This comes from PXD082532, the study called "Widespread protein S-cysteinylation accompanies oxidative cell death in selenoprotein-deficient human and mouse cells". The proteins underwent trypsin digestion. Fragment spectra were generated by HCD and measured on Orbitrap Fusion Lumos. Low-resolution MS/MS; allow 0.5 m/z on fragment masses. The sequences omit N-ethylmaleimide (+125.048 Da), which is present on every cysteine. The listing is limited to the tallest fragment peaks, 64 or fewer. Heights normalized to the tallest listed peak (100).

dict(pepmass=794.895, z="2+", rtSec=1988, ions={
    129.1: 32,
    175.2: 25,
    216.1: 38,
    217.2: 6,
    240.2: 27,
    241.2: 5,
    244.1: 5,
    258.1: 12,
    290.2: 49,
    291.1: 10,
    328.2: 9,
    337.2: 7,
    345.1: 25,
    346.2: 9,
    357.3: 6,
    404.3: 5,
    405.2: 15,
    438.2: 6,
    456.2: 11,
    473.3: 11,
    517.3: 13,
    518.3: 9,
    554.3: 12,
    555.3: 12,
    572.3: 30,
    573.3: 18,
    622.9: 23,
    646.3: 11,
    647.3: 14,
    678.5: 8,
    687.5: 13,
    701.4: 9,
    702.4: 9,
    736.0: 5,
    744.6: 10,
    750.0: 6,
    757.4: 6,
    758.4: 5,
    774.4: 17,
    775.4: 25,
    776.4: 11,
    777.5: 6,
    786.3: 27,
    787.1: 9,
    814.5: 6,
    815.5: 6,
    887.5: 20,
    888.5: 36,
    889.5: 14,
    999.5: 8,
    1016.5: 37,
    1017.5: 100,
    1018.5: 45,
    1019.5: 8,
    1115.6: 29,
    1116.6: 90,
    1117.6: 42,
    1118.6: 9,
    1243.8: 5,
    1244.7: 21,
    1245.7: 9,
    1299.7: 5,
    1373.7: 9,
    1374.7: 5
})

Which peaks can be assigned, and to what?
* 175.2 = y1 +R
* 290.2 = y2 +D
* 404.3 = b4
* 1115.6 = b11
* 1299.7 = b13 +PS
* 554.3 = y5-17
* 473.3 = b5-18
* 786.3 = p-18^2+

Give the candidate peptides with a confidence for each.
{"KTSSSTSPLEPPSDR": 0.85}

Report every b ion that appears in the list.
b4, b11 and b13.